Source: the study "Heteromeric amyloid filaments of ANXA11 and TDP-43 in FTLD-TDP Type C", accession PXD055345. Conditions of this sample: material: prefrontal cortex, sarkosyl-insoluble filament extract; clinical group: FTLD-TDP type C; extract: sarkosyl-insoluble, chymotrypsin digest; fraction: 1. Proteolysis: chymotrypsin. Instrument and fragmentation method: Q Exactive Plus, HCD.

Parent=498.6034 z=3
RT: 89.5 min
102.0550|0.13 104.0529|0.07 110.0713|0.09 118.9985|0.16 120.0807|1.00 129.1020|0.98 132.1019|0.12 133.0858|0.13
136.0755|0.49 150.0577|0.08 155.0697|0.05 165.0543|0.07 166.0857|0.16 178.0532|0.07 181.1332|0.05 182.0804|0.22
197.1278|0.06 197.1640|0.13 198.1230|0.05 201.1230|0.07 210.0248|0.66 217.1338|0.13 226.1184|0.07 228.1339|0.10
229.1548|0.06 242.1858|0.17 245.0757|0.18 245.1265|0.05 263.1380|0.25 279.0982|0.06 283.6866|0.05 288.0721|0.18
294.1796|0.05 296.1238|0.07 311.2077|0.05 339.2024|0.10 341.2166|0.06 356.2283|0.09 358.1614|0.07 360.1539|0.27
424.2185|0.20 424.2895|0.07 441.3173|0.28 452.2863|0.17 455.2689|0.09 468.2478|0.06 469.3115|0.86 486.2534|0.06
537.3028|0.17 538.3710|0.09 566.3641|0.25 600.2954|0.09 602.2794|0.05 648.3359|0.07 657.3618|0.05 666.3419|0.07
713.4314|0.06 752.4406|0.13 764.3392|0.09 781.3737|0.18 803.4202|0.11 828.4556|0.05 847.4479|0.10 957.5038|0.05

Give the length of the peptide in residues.
12 residues in total.

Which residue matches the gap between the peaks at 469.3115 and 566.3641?
The spacing of 97.0526 matches proline (P), whose residue mass is 97.0528.

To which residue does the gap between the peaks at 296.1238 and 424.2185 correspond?
The residue mass of lysine (K) is 128.0950, which matches the gap of 128.0947.

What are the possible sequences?
KINIPFDELKNY [high, 99%]

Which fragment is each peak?
120.0807 Imm-F | 469.3115 b4 | 136.0755 Imm-Y | 441.3173 a4 | 360.1539 internal PFD | 566.3641 b5 | 182.0804 y1 | 424.2185 y3 | 781.3737 y6 | 245.0757 internal DE | 452.2863 b4-NH3 | 242.1858 b2 | 537.3028 y4 | 102.0550 Imm-E | 217.1338 internal PF-CO | 339.2024 b3-NH3 | 228.1339 internal IN | 356.2283 b3 | 764.3392 y6-NH3 | 538.3710 a5 | 296.1238 y2 | 648.3359 y5-H2O | 358.1614 internal DEL | 666.3419 y5 | 341.2166 internal INI | 486.2534 internal DELK | 713.4314 b6 | 279.0982 y2-NH3 | 245.1265 internal PF | 283.6866 b5²⁺ | 828.4556 b7 | 957.5038 b8 | 602.2794 internal PFDEL

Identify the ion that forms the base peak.
Assignment for m/z 120.0807: Imm-F, i.e. the immonium ion of phenylalanine.

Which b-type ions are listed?
b2, b3, b4, b5, b6, b7 and b8.

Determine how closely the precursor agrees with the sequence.
theoretical_mz=498.6048; error=-2.8 ppm.